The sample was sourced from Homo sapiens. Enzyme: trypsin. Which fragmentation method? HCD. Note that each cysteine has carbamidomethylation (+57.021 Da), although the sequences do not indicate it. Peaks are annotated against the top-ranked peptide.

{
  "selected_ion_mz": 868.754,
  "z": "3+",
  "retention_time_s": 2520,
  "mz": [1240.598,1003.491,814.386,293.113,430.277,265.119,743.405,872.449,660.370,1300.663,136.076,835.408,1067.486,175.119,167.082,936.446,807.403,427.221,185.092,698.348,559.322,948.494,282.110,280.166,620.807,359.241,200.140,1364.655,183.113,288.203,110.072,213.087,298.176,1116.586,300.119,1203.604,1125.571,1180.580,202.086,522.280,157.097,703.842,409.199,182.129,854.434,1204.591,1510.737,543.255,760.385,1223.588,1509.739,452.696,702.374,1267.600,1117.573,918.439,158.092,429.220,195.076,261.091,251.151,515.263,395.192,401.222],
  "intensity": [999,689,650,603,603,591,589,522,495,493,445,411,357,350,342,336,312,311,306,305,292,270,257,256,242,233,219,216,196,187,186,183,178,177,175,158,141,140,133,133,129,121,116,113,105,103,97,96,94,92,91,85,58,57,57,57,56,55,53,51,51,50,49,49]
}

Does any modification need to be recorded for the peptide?
Yes, it has oxidation on M16.

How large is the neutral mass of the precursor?
2603.240 Da, i.e. (m/z − 1.00728) × 3.

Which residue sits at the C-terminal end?
Arginine (R).

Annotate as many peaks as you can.
175.12 y1 +R, 288.20 y2 +L, 359.24 y3 +A, 430.28 y4 +A, 559.32 y5 +E, 280.17 y5^2+, 660.37 y6 +T, 807.40 y7 +M[Oxidation], 936.45 y8 +E, 1067.49 y9 +M, 1180.58 y10 +L, 1267.60 y11 +S, 1364.66 y12 +P, 293.11 b2 +YE, 543.26 b4 +IH, 814.39 b6 +RD, 1125.57 b9 +PTL, 1240.60 b10 +D, 620.81 b10^2+, 158.09 y1-NH3, 743.41 y7-CH4SO, 872.45 y8-CH4SO, 918.44 y8-H2O, 1003.49 y9-CH4SO, 1203.60 y11-CH4SO, 1300.66 y12-CH4SO, 703.84 b12-H2O^2+, 760.39 b13-H2O^2+, 265.12 a2, 515.26 a4, 157.10 internal PS-CO, 167.08 internal PS-H2O, 185.09 internal PS, 213.09 internal DP, 251.15 internal IH, 261.09 internal ME, 282.11 internal DPS-H2O, 298.18 internal PSL, 300.12 internal DPS, 427.22 internal DPTL, 429.22 internal PSLM, 522.28 internal IHRD, 110.07 imm. H, 136.08 imm. Y

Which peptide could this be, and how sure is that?
YEIHRDPTLDPSLMEM[Oxidation]TEAALR, very high

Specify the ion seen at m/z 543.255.
m/z 543.255, ion b4, the first 4 residues (YEIH), charge 1+.

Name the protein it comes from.
Intestinal-type alkaline phosphatase (ALPI, P09923), residues 295 to 316.